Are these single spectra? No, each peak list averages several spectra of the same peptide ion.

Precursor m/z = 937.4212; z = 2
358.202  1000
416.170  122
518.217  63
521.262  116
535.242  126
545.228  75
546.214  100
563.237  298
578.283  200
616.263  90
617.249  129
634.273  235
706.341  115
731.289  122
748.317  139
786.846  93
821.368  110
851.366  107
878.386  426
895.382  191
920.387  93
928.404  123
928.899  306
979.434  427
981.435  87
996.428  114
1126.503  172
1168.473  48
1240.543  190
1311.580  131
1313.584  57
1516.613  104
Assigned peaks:
| m/z | ion |
|---|---|
| 358.202 | y4 |
| 416.170 | b4 |
| 521.262 | y5 |
| 535.242 | a5 |
| 545.228 | b5-H2O |
| 546.214 | b5-NH3 |
| 563.237 | b5 |
| 578.283 | y6 |
| 616.263 | b6-H2O |
| 617.249 | b6-NH3 |
| 634.273 | b6 |
| 706.341 | y7 |
| 731.289 | b7-NH3 |
| 748.317 | b7 |
| 786.846 | y15 2+ |
| 821.368 | y8 |
| 851.366 | y16 2+ |
| 878.386 | y9 |
| 895.382 | b8 |
| 928.404 | precursor-H2O 2+ |
| 928.899 | precursor-NH3 2+ |
| 979.434 | y10 |
| 996.428 | b9 |
| 1126.503 | y11 |
| 1168.473 | b11 |
| 1240.543 | y12 |
| 1311.580 | y13 |
| 1516.613 | b14 |
Peptide call: TAENFANFTGDQGYPGGK (prob. 99%)
Modifications: none; Molecular formula: C82H116N22O29; Intensity explained: 95%

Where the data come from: In terms of species, the sample is from Zea mays. Peptide fragmentation: CID.